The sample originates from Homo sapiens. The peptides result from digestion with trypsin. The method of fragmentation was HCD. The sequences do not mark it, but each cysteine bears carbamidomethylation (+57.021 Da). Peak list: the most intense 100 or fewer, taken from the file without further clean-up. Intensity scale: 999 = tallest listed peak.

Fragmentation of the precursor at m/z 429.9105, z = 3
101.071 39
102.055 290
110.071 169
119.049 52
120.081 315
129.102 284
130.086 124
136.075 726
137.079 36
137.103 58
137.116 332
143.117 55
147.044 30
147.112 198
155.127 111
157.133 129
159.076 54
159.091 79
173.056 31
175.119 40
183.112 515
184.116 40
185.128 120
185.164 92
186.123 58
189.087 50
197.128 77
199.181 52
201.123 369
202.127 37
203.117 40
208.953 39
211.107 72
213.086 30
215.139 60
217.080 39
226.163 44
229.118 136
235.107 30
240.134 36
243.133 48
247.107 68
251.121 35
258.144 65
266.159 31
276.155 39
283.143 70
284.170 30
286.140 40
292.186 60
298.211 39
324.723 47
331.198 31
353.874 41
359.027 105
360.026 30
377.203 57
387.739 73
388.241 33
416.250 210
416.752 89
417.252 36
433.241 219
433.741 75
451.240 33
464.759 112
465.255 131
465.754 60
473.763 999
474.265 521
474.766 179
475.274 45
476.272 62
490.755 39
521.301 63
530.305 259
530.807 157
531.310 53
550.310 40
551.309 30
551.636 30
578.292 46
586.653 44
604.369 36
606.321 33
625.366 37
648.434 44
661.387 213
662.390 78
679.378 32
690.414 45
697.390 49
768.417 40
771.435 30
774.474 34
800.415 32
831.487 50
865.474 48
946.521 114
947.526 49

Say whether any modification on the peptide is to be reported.
Yes. What should be reported: deamidation on N4.

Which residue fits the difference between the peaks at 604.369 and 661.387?
A residue mass of 57.021, that of glycine (G), matches the observed gap of 57.018.

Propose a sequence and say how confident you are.
- EVLN(+0.98)GLGKVTEK (confidence 99%)

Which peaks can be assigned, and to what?
* 102.055 = a1
* 129.102 = y1-H2O
* 130.086 = y1-NH3
* 147.112 = y1
* 173.056 = internal N(+0.98)G
* 186.123 = internal GK
* 201.123 = a2
* 202.127 = a2 M+1
* 211.107 = b2-H2O
* 229.118 = b2
* 258.144 = y2-H2O
* 276.155 = y2
* 286.140 = internal LN(+0.98)G
* 331.198 = y6 2+
* 353.874 = y10 3+
* 377.203 = y3
* 387.739 = y7 2+
* 388.241 = y7 2+ M+1
* 416.250 = y8 2+
* 416.752 = y8 2+ M+1
* 417.252 = y8 2+ M+2
* 464.759 = y9-H2O 2+
* 465.255 = y9-NH3 2+
* 465.754 = y9-NH3 2+ M+1
* 473.763 = y9 2+
* 474.265 = y9 2+ M+1
* 474.766 = y9 2+ M+2
* 476.272 = y4
* 521.301 = y10-H2O 2+
* 530.305 = y10 2+
* 530.807 = y10 2+ M+1
* 531.310 = y10 2+ M+2
* 604.369 = y5
* 661.387 = y6
* 662.390 = y6 M+1
* 774.474 = y7
* 831.487 = y8
* 946.521 = y9
* 947.526 = y9 M+1